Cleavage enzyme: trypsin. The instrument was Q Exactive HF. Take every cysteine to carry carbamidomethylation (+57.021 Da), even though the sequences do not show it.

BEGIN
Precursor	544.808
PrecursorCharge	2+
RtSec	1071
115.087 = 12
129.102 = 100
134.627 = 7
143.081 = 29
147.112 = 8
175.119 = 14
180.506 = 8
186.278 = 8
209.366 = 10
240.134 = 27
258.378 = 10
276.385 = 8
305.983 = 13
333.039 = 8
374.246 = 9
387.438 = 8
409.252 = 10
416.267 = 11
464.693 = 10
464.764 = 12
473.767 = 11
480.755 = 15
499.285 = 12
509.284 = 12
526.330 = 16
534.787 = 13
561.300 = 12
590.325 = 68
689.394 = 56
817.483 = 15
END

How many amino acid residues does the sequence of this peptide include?
Its length is 10 residues.

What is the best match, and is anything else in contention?
AAEKVSEARK
Assignment confidence: high

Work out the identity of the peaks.
- 115.087: a2
- 129.102: y1-H2O
- 143.081: b2
- 147.112: y1
- 374.246: y3
- 409.252: y7++
- 464.764: y8-H2O++
- 473.767: y8++
- 499.285: b5
- 509.284: y9++
- 590.325: y5
- 689.394: y6
- 817.483: y7

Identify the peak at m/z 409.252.
m/z 409.252 is labelled y7++, which refers to the last 7 residues (KVSEARK), charge 2+.

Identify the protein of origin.
V-type proton ATPase subunit G 1 (ATP6V1G1, O75348), residues 18 to 27.